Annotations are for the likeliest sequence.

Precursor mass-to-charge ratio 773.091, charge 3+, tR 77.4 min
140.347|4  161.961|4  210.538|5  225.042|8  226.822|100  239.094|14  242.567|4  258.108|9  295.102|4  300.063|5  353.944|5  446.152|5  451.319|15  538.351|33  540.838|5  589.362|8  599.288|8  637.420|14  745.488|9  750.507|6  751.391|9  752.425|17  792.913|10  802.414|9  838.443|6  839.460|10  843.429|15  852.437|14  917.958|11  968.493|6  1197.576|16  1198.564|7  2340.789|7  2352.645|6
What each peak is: 451.319 is y1 +K[TMTpro], 538.351 is y2 +S, 637.420 is y3 +V, 750.507 is y4 +L, 589.362 is b3 +[TMTpro]-NIG, 752.425 is b4 +Y, 839.460 is b5 +S, 968.493 is b6 +E, 1197.576 is b8 +ND, 446.152 is int SEND
Peptide matches:
#1 [TMTpro]-NIGYSENDIQELVSK[TMTpro] - 0.99
Mods: a TMTpro tag on the N-terminus and a TMTpro tag on K15
Molecular formula: C89[13C]14H167N21[15N]4O34
Theoretical neutral mass: 2316.2458 Da
Share of listed intensity explained: 32%
Neutral mass: 2316.251 Da
Order not fixed by the main ion series: N1-G3, N7-D8, I9-E11

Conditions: Protein digestion was performed with trypsin. Data were collected on Orbitrap Fusion Lumos.